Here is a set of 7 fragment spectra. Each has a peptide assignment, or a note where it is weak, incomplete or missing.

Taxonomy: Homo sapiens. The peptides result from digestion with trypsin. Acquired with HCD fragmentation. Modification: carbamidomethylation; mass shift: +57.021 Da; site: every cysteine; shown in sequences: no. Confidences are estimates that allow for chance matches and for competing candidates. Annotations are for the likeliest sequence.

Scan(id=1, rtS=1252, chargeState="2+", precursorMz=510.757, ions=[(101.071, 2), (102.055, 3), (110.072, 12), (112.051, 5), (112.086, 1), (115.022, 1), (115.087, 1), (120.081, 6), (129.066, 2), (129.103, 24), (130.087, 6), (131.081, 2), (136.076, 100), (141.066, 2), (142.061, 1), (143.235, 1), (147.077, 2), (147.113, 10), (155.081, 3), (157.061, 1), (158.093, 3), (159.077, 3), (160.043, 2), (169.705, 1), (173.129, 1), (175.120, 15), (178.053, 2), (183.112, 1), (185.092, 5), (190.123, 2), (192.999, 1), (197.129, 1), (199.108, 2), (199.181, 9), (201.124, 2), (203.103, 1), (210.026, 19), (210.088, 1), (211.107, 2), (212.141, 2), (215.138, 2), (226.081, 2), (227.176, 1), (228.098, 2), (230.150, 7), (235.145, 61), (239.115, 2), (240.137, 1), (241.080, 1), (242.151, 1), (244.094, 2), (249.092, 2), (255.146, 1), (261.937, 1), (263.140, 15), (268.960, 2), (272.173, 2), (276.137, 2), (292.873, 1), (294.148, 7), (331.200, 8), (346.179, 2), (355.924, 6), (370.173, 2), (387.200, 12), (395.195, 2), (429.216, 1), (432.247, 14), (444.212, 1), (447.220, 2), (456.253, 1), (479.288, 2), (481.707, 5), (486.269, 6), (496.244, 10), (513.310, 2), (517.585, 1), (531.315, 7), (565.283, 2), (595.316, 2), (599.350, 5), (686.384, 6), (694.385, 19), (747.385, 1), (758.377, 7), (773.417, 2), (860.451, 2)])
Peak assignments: 136.076 = imm(Y), 235.145 = a(2), 129.103 = y(1)-H2O, 263.140 = b(2), 432.247 = y(4)-CH4SO, 496.244 = y(4), 147.113 = y(1), 331.200 = y(3)-CH4SO, 531.315 = y(5)-CH4SO, 758.377 = y(6), 230.150 = y(2)-CH4SO, 294.148 = y(2), 130.087 = y(1)-NH3, 185.092 = internal TT-H2O, 595.316 = y(5), 395.195 = y(3), 201.124 = internal VT, 249.092 = internal TM[+15.9949], 276.137 = y(2)-H2O, 203.103 = internal TT, 173.129 = internal VT-CO, 183.112 = internal VT-H2O
Putative peptide: YVYVTTM[+15.9949]K
Probability: 99%
Elemental formula: C47H73N9O14S; From protein: Tripartite motif-containing protein 42 (TRIM42, Q8IWZ5)

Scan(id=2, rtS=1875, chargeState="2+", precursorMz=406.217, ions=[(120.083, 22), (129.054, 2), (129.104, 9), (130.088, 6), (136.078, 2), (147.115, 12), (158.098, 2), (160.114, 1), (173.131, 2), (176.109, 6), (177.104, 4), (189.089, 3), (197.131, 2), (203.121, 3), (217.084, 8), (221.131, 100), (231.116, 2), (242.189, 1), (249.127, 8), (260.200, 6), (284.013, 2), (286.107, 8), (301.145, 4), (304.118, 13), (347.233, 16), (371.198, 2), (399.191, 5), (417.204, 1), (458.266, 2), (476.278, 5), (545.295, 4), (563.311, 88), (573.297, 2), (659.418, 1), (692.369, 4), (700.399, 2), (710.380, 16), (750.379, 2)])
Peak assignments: 221.131 = a(2), 563.311 = y(5), 120.083 = imm(F), 710.380 = y(6), 347.233 = y(3), 304.118 = internal SES, 147.115 = y(1), 129.104 = y(1)-H2O, 286.107 = internal SES-H2O, 249.127 = b(2), 217.084 = internal SE, 130.088 = y(1)-NH3, 260.200 = y(2), 476.278 = y(4), 692.369 = y(6)-H2O, 545.295 = y(5)-H2O, 189.089 = internal SE-CO, 458.266 = y(4)-H2O, 231.116 = b(2)-H2O, 242.189 = y(2)-H2O, 417.204 = internal SESL
Putative peptide: TFSESLK
Probability: 99%
Elemental formula: C36H58N8O13; From protein: Dynein axonemal heavy chain 14 (DNAH14, Q0VDD8)

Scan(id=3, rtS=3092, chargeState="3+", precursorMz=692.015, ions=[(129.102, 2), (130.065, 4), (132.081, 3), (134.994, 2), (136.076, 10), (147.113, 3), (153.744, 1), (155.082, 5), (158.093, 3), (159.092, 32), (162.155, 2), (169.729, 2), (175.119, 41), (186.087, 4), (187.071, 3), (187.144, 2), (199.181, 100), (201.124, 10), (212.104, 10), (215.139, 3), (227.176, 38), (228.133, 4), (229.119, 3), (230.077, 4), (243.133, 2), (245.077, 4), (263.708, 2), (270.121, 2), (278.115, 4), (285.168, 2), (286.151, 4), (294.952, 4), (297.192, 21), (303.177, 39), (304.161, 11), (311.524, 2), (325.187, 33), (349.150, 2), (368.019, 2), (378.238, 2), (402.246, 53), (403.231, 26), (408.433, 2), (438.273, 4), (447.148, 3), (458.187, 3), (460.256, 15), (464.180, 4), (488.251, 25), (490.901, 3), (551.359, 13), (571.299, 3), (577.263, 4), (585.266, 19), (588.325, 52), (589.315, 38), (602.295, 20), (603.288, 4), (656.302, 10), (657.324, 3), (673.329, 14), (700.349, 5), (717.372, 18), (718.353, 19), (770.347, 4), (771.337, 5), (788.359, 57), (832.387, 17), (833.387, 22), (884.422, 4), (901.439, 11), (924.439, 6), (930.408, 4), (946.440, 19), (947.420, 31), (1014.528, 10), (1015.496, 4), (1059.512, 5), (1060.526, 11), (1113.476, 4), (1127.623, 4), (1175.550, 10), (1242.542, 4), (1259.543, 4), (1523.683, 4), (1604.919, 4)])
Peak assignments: 199.181 = a(2), 402.246 = y(3), 588.325 = y(4), 175.119 = y(1), 303.177 = y(2), 227.176 = b(2), 325.187 = internal IPGG, 159.092 = imm(W), 947.420 = y(7), 488.251 = internal PGGIY, 602.295 = internal PGGIYN, 717.372 = y(5), 832.387 = y(6), 551.359 = b(6), 1060.526 = y(8), 136.076 = imm(Y), 212.104 = internal PGG, 201.124 = internal DL-CO, 1175.550 = y(9), 1014.528 = b(10), 924.439 = y(16)^2, 155.082 = internal PG, 700.349 = y(5)-NH3, 464.180 = internal YNAD, 438.273 = b(5), 228.133 = internal VQ, 1523.683 = y(12), 278.115 = internal YN, 286.151 = y(2)-NH3, 930.408 = y(7)-NH3, 186.087 = internal NA, 1127.623 = b(11), 245.077 = internal DE, 571.299 = y(4)-NH3, 187.071 = internal AD, 229.119 = internal DL, 158.093 = y(1)-NH3, 349.150 = internal YNA, 285.168 = y(2)-H2O
Putative peptide: IIPGGIYNADLN[+0.9840]DEWVQR
Probability: 90%
Other contenders: IIPGGIYNADLNDEWVQ[+0.9840]R, 10%
Elemental formula: C93H140N24O30; From protein: Cystatin-SN (CST1, P01037)

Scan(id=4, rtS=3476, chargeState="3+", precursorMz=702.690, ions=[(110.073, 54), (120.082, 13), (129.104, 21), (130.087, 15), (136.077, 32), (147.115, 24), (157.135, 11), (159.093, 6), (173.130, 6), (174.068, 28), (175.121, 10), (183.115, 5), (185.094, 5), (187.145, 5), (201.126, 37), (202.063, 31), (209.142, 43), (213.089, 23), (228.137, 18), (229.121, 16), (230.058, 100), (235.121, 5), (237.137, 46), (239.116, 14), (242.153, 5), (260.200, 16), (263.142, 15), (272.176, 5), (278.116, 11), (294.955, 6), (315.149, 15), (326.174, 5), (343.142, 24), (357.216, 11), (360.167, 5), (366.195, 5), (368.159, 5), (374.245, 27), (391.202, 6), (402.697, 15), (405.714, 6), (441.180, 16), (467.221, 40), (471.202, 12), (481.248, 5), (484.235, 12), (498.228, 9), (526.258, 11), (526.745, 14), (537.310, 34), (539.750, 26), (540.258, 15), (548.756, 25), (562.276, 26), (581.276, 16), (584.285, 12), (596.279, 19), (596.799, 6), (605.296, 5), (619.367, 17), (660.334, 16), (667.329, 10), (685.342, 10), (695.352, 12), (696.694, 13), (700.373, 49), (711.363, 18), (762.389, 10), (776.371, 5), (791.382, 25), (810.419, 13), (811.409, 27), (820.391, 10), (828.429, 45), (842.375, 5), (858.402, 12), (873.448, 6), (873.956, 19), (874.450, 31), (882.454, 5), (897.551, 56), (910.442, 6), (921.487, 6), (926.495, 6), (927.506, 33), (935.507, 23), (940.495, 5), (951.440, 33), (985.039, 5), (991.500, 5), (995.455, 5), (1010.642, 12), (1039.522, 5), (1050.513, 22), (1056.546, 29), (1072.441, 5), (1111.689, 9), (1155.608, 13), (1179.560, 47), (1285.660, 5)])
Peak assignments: 110.073 = imm(H), 700.373 = y(5), 828.429 = y(6), 537.310 = y(4), 927.506 = y(7), 136.077 = imm(Y), 1056.546 = y(8), 374.245 = y(3), 811.409 = y(6)-NH3, 147.115 = y(1), 129.104 = y(1)-H2O, 873.956 = y(14)-NH3^2, 711.363 = y(11)^2, 441.180 = internal YYN, 260.200 = y(2), 130.087 = y(1)-NH3, 696.694 = p-H2O^3, 1155.608 = y(9), 858.402 = b(13)-NH3^2, 695.352 = b(11)-NH3^2, 357.216 = y(3)-NH3, 159.093 = imm(W), 391.202 = internal VQY, 873.448 = y(14)-H2O^2, 1039.522 = y(8)-NH3, 368.159 = internal THE, 882.454 = y(14)^2, 481.248 = internal LTHE
Putative peptide: [+43.0058]-WLQLTHEVEVQYYNIK
Probability: 90%
Elemental formula: C98H144N24O28

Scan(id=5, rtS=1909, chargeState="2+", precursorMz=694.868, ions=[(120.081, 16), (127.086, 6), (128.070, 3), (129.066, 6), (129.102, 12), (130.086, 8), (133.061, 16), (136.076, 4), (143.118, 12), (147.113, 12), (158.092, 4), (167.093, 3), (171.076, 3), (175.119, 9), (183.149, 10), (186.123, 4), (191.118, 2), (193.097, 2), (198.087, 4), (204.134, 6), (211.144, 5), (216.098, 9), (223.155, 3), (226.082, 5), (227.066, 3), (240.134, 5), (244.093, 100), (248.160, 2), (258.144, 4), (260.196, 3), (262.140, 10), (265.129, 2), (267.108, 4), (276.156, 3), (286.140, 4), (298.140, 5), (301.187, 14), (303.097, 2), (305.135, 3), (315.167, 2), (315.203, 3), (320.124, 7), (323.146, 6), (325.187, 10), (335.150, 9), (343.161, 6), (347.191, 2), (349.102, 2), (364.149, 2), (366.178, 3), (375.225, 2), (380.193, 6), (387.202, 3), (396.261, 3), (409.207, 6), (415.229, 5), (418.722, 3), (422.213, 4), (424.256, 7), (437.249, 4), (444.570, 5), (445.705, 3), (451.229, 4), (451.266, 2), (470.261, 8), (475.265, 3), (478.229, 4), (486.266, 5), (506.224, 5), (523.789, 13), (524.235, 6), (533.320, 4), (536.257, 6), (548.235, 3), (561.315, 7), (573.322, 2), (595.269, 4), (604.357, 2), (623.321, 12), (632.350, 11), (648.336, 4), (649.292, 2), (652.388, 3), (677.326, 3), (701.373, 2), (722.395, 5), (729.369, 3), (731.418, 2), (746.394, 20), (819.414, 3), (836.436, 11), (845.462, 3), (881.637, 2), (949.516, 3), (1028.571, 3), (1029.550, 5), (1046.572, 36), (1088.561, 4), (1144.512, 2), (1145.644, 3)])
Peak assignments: 244.093 = b(2), 1046.572 = y(10), 301.187 = y(3), 523.789 = y(10)^2, 129.102 = y(1)-H2O, 623.321 = y(6), 147.113 = y(1), 632.350 = internal PINVHA, 836.436 = y(8), 325.187 = internal QVP, 183.149 = internal PI-CO, 216.098 = a(2), 130.086 = y(1)-NH3, 561.315 = internal PINVH, 424.256 = internal VPIN, 323.146 = internal HAN, 343.161 = b(3), 204.134 = y(2), 226.082 = b(2)-H2O, 1029.550 = y(10)-NH3, 211.144 = internal PI, 415.229 = y(4), 486.266 = y(5), 722.395 = y(7), 422.213 = internal NVHA, 186.123 = y(2)-H2O, 418.722 = y(8)^2, 1145.644 = y(11), 475.265 = y(9)^2, 819.414 = y(8)-NH3, 949.516 = y(9), 227.066 = b(2)-NH3, 573.322 = y(11)^2, 315.167 = a(3)
Putative peptide: N[+0.9840]QVPINVHANPGK
Probability: 55%
Other contenders: NQ[+0.9840]VPINVHANPGK, 45%
From protein: Myomesin-1 (MYOM1, P52179)

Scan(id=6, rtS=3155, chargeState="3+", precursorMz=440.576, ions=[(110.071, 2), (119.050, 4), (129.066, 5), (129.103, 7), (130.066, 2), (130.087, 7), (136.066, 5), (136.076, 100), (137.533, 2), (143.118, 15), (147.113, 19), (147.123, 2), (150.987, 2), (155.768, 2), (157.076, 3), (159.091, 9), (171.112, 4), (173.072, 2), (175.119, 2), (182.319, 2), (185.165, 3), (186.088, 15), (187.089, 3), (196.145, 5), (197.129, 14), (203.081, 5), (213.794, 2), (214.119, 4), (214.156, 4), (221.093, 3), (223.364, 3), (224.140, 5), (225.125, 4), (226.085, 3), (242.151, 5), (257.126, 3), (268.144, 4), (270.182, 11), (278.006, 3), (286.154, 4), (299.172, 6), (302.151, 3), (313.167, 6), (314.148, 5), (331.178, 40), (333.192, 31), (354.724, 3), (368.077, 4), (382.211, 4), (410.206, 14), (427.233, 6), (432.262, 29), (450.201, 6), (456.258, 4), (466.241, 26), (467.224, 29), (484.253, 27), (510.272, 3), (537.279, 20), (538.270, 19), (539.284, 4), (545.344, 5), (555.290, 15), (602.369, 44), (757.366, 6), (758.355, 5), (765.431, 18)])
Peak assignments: 136.076 = imm(Y), 602.369 = y(5), 333.192 = y(2), 467.224 = b(5)-NH3, 432.262 = y(3), 484.253 = b(5), 466.241 = b(5)-H2O, 537.279 = b(6)-H2O, 147.113 = y(1), 538.270 = b(6)-NH3, 765.431 = y(6), 143.118 = internal LG-CO, 186.088 = internal GQ, 555.290 = b(6), 410.206 = b(4)-NH3, 270.182 = internal GIV, 159.091 = imm(W), 130.087 = y(1)-NH3, 129.103 = y(1)-H2O, 299.172 = b(3), 757.366 = b(8)-H2O, 427.233 = b(4), 314.148 = internal GQGA, 758.355 = b(8)-NH3, 545.344 = y(4), 129.066 = internal GA, 242.151 = b(2), 224.140 = b(2)-H2O, 214.156 = a(2), 456.258 = a(5), 225.125 = b(2)-NH3, 171.112 = internal LG, 286.154 = internal VW, 257.126 = internal QGA, 221.093 = internal YG
Putative peptide: QLGQGAYGIVWK
Probability: 99%
Elemental formula: C62H94N16O16; From protein: Mitogen-activated protein kinase 15 (MAPK15, Q8TD08)

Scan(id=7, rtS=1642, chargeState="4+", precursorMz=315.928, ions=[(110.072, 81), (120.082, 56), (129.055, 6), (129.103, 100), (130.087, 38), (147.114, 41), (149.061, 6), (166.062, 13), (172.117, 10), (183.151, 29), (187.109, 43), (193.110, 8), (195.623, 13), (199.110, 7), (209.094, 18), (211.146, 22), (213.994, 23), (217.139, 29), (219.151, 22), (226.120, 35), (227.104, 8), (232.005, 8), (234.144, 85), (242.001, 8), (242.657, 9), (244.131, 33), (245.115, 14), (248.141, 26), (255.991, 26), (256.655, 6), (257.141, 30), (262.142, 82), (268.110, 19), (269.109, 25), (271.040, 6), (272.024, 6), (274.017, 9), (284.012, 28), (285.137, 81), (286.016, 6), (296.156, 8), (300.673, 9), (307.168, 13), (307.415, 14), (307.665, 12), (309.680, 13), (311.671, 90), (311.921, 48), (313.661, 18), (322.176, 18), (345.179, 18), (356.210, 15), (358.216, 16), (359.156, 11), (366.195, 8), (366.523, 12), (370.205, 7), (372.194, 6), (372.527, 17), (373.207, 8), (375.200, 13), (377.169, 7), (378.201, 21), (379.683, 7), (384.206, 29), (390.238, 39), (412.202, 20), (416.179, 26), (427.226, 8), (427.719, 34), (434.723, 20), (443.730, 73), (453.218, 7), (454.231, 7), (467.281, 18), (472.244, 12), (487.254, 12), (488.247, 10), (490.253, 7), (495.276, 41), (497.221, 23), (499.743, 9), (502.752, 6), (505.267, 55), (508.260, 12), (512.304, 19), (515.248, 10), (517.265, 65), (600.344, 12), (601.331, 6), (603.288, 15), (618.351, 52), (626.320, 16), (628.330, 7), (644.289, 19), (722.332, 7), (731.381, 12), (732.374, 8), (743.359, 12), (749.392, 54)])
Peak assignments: 129.103 = y(1)-H2O, 311.671 = p-NH3^4, 262.142 = y(2), 110.072 = imm(H), 285.137 = internal FH, 443.730 = y(7)^2, 517.265 = y(8)^2, 120.082 = imm(F), 505.267 = y(4), 749.392 = y(6), 618.351 = y(5), 311.921 = p-NH3^4 iso1, 187.109 = y(3)-NH3^2, 495.276 = b(4)-NH3, 147.114 = y(1), 390.238 = y(3), 130.087 = y(1)-NH3, 427.719 = b(7)-NH3^2, 244.131 = y(2)-H2O, 257.141 = internal FH-CO, 384.206 = internal VFH, 416.179 = internal FHM, 248.141 = b(4)-NH3^2, 269.109 = internal HM, 497.221 = internal HMLD, 211.146 = b(2)-NH3, 378.201 = y(9)^3, 434.723 = y(7)-H2O^2, 512.304 = b(4), 345.179 = y(8)^3, 313.661 = b(5)-NH3^2, 322.176 = b(5)^2, 626.320 = b(5)-NH3, 358.216 = b(3)-NH3, 245.115 = y(2)-NH3, 375.200 = y(6)^2, 309.680 = y(5)^2, 195.623 = y(3)^2, 731.381 = y(6)-H2O, 600.344 = y(5)-H2O, 487.254 = y(4)-H2O, 472.244 = internal LDKD, 508.260 = y(8)-H2O^2, 359.156 = internal DKD, 515.248 = internal VFHM, 300.673 = y(5)-H2O^2, 366.195 = y(6)-H2O^2, 296.156 = y(7)^3, 427.226 = b(7)-H2O^2, 370.205 = b(6)-NH3^2, 256.655 = b(4)^2
Putative peptide: KVFHMLDKDK
Probability: 99%
Elemental formula: C57H93N15O15S; From protein: Parvalbumin alpha (PVALB, P20472)